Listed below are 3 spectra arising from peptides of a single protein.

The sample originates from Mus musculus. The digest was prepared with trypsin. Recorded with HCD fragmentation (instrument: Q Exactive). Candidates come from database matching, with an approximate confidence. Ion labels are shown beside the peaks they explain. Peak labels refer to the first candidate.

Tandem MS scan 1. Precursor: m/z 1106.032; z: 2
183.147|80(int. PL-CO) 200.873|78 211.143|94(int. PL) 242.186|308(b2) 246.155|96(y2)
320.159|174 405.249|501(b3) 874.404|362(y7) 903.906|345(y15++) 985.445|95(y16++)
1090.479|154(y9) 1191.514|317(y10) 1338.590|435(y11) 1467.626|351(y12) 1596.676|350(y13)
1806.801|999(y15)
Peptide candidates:
1) LKYPLEEFTTDNQQEEAR: 0.99

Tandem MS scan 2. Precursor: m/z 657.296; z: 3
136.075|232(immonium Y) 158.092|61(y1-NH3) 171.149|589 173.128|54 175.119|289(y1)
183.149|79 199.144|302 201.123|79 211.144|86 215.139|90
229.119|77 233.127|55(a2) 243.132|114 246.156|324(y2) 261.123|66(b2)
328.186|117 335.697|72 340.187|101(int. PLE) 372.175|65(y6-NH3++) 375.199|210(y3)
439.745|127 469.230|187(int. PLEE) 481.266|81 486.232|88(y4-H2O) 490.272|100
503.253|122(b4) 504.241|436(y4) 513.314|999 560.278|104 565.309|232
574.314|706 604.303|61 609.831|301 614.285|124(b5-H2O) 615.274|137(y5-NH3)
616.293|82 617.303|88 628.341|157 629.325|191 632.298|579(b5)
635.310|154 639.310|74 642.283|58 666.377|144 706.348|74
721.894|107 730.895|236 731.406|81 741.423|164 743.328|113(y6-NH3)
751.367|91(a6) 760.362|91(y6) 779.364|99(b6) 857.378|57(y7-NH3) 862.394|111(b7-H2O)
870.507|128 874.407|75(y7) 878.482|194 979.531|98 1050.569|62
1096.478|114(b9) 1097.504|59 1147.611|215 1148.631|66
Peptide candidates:
1) YPLEEFTTDNQQEEAR: 0.99

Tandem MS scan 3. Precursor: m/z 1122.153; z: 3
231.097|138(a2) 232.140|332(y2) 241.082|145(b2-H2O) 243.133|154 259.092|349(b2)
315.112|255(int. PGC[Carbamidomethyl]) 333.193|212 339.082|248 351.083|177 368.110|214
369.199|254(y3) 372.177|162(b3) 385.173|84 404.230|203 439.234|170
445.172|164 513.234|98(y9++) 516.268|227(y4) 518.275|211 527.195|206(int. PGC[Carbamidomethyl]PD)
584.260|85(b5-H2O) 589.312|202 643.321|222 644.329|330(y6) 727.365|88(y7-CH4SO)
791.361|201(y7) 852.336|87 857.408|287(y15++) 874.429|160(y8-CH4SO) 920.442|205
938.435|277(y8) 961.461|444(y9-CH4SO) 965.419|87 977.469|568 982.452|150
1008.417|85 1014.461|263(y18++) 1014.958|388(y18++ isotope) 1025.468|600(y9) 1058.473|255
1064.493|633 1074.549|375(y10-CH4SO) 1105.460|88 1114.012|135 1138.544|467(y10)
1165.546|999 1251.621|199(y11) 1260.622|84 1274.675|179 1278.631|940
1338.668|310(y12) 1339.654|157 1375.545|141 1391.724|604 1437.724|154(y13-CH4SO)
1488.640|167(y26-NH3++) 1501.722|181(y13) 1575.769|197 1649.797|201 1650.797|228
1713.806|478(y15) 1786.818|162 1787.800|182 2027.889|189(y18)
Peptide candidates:
1) EELETC[Carbamidomethyl]M[Oxidation]VNQSPGC[Carbamidomethyl]PDYSILSFM[Oxidation]GAFHGR: 0.99

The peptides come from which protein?
4-aminobutyrate aminotransferase, mitochondrial (Abat, P61922).

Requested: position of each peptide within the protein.
EELETCMVNQSPGCPDYSILSFMGAFHGR (192-220), LKYPLEEFTTDNQQEEAR (251-268), YPLEEFTTDNQQEEAR (253-268).

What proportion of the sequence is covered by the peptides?
47 of 500 amino acid residues (9%).